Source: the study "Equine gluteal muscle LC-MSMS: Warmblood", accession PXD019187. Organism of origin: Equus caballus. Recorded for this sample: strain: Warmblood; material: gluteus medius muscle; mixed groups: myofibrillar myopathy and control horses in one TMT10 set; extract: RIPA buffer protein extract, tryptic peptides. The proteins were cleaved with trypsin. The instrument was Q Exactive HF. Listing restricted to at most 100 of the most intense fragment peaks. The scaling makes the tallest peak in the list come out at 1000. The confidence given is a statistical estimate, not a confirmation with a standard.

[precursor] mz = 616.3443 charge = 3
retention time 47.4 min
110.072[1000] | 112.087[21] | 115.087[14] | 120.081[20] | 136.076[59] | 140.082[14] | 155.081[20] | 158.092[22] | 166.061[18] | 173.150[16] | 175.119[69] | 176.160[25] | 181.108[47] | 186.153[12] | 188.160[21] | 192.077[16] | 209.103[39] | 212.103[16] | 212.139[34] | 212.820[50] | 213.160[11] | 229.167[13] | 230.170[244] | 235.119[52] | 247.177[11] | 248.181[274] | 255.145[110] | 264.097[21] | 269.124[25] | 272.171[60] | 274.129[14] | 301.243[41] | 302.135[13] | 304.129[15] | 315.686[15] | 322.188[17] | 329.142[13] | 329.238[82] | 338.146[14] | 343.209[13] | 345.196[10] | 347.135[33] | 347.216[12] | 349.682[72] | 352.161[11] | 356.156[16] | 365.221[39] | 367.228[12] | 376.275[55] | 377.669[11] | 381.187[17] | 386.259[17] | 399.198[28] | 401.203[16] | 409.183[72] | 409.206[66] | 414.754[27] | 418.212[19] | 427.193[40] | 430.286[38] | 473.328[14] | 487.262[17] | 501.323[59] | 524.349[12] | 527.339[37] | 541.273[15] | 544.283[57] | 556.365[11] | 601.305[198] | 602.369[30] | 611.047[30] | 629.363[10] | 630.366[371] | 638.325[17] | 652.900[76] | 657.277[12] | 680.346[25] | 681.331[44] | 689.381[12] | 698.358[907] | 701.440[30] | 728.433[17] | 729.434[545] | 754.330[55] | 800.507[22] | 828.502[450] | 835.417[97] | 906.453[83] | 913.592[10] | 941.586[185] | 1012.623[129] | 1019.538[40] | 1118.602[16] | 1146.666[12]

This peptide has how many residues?
Peptide length = 17 residues.

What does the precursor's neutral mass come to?
1846.011 Da, from (m/z − 1.00728) × 3.

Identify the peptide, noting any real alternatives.
1) [TMT6plex]-VTAEVVLAHPGGGSAPR - 0.99

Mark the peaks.
110.072 (Imm-H) | 112.087 (Imm-R-NH3) | 155.081 (int PG) | 158.092 (y1-NH3) | 175.119 (y1) | 181.108 (int AH-CO) | 209.103 (int AH) | 212.103 (int PGG) | 213.160 (int VL) | 230.170 (intact tag) | 235.119 (int HP) | 255.145 (y2-NH3) | 269.124 (int PGGG) | 272.171 (y2) | 301.243 (a1) | 302.135 (int TAE) | 322.188 (int LAH) | 329.238 (b1) | 343.209 (y3) | 349.682 (y8^2) | 356.156 (int PGGGS) | 401.203 (int TAEV) | 409.206 (y9-H2O^2) | 418.212 (y9^2) | 427.193 (int PGGGSA) | 430.286 (b2) | 473.328 (a3) | 487.262 (y5) | 501.323 (b3) | 544.283 (y6) | 601.305 (y7) | 602.369 (a4) | 630.366 (b4) | 680.346 (y8-H2O) | 681.331 (y8-NH3) | 698.358 (y8) | 701.440 (a5) | 729.434 (b5) | 800.507 (a6) | 828.502 (b6) | 835.417 (y9) | 906.453 (y10) | 913.592 (a7) | 941.586 (b7) | 1012.623 (b8) | 1019.538 (y11) | 1118.602 (y12)